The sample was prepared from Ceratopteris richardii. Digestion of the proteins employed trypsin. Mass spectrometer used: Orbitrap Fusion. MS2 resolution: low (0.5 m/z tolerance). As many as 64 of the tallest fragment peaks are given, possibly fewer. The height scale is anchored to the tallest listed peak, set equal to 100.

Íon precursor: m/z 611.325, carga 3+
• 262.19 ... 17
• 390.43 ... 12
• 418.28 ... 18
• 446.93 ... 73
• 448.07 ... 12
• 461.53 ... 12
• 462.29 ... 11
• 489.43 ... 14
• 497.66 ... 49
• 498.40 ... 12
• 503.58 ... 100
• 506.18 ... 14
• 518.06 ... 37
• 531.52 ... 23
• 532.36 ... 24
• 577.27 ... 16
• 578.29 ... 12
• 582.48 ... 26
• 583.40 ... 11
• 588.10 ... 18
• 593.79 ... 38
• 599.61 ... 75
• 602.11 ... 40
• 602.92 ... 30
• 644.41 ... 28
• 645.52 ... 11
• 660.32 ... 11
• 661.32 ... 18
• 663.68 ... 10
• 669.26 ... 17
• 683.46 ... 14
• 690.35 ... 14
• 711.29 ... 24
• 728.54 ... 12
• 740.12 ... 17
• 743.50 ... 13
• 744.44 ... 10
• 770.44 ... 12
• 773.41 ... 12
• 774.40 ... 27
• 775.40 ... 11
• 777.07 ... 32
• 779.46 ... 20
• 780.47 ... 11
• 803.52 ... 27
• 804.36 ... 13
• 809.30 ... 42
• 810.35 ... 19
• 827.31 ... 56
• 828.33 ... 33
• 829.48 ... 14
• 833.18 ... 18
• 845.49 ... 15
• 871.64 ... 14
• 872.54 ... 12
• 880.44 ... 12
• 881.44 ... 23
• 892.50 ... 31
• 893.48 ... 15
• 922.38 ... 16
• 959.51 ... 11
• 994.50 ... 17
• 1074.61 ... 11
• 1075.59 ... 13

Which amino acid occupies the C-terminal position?
Arginine (R)

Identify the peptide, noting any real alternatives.
AHSLVTGIILGTYEDSR
Conf.: very strong, 99%

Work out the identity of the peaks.
  262.19 y2
  390.43 b8++
  446.93 b9++
  503.58 b10++
  506.18 y4
  582.48 b12++
  669.26 y5
  728.54 b14++
  770.44 y6
  777.07 b15-H2O++
  779.46 b8
  780.47 b8 M+1
  827.31 y7
  828.33 y7 M+1
  881.44 y16++
  892.50 b9
  893.48 b9 M+1

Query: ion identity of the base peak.
Ion: b10++. m/z: 503.58. Corresponds to the first 10 residues (AHSLVTGIIL), charge 2+.

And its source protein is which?
Cytosol aminopeptidase domain-containing protein (KP509_25G052500, A0A8T2RS95), residues 151 to 167.

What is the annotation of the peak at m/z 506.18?
m/z: 506.18 | Ion: y4 | Description: the last 4 residues (EDSR), charge 1+